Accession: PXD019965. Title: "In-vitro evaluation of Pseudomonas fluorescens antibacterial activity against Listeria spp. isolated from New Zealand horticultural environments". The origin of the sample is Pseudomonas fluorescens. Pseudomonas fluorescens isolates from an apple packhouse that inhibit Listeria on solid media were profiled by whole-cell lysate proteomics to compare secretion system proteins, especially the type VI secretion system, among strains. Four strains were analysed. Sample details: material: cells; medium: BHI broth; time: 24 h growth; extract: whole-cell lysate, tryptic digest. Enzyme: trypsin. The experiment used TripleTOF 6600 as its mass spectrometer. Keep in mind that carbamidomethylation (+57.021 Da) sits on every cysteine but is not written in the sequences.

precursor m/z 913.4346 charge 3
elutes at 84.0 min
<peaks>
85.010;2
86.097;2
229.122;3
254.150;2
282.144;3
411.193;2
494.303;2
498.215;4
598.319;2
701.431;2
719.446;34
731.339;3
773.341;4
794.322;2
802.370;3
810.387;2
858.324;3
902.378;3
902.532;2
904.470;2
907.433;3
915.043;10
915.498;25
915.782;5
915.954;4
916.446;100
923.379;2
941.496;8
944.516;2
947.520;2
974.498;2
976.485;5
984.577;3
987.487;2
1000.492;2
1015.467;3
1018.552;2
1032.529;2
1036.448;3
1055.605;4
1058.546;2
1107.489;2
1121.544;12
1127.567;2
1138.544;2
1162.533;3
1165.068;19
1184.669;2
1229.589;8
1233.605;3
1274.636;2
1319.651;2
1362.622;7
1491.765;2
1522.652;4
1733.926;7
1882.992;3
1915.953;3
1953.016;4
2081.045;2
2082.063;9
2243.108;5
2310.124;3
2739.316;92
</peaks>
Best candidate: [-17.0265]-QAVESCEAFLEAERATEDPKVFTK (prob. 0.90)
PTMs: cyclisation to pyroglutamate on the N-terminus | Precursor mass error: -3.1 ppm | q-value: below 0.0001 | Residues the ladder does not order: Q1-V3, E7-A8, L10-E11, A12-R14, A15-D18, P19-K20, V21-K24
Annotated peaks: [(719.446, "y6"), (1733.926, "y15"), (498.215, "b5"), (282.144, "b3"), (2310.124, "y20-H2O"), (858.324, "b8"), (907.433, "precursor-H2O^3"), (802.370, "b14^2"), (2081.045, "y18"), (1491.765, "y13"), (86.097, "imm L/I"), (1032.529, "y18-NH3^2"), (411.193, "b4"), (254.150, "a3"), (494.303, "y4"), (701.431, "y6-H2O")]